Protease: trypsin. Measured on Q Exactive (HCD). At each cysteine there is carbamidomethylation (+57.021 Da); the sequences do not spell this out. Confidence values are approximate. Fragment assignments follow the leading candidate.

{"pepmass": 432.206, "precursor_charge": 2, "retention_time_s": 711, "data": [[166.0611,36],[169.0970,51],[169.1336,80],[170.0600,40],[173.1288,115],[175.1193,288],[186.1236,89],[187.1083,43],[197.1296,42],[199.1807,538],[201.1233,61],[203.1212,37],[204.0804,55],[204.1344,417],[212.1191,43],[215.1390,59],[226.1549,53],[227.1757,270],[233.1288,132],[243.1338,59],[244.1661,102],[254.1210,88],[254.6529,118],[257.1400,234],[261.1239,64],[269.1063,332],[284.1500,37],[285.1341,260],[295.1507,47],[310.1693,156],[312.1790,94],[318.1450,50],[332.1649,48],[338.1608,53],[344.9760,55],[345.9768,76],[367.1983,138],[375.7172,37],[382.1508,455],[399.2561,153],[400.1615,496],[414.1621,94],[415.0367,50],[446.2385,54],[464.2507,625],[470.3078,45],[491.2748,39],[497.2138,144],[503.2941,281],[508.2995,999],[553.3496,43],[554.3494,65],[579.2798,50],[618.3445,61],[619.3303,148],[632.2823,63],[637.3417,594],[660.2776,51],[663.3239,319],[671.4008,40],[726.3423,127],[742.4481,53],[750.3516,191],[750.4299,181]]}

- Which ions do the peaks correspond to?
  464.2507 [y4]; 400.1615 [b3]; 382.1508 [b3-H2O]; 204.1344 [y2]; 285.1341 [b2]; 257.1400 [a2]; 497.2138 [b4]; 367.1983 [y3]; 726.3423 [y6]; 186.1236 [y2-H2O]; 632.2823 [a5]; 446.2385 [y4-H2O]; 660.2776 [b5]; 318.1450 [PYG internal]; 579.2798 [y5]; 187.1083 [y2-NH3]

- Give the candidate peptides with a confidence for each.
    HFDPYGK | confident, 98%

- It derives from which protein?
  Serine/arginine-rich splicing factor RS31-like isoform X1 (LOC104215740, A0A1U7VPW1, Nicotiana sylvestris), residues 115 to 121; it is shared, with other genes numbering 2.

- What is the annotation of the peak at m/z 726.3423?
  m/z 726.3423, ion y6, the last 6 residues (FDPYGK), charge 1+.